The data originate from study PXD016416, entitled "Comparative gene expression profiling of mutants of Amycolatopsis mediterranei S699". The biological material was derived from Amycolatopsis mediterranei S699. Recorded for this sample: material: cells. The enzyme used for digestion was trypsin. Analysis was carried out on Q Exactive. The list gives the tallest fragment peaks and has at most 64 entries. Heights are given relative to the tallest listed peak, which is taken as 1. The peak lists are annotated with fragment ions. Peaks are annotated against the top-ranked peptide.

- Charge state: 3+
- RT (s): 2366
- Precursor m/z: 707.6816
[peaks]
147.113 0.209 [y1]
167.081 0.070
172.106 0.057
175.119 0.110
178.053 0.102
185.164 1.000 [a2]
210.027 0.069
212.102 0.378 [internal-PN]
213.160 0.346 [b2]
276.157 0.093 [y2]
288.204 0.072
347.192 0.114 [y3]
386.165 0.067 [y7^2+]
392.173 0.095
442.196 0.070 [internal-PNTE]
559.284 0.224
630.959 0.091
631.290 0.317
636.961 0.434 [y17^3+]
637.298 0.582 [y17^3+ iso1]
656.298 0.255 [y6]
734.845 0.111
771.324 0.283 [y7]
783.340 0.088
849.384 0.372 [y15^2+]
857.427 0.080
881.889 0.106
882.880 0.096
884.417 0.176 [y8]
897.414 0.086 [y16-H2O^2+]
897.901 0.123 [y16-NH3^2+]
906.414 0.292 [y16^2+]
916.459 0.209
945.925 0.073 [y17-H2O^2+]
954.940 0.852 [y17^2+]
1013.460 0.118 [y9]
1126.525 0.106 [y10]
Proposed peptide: LVPNTEFGHLEIDGHDAEK [high]
PTMs: none
Formula: C93H141N25O32
Mass error: +2.6 ppm
Explained intensity: 76%
Bond coverage: 11 of 18
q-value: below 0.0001
From protein: Polyphosphate glucokinase (RAM_13220, A0A9R0NUY5)
Position in protein: 153-171
Observed mass: 2120.023 Da
Residues whose order the peaks leave open: L1-V2, T5-H9, G14-D16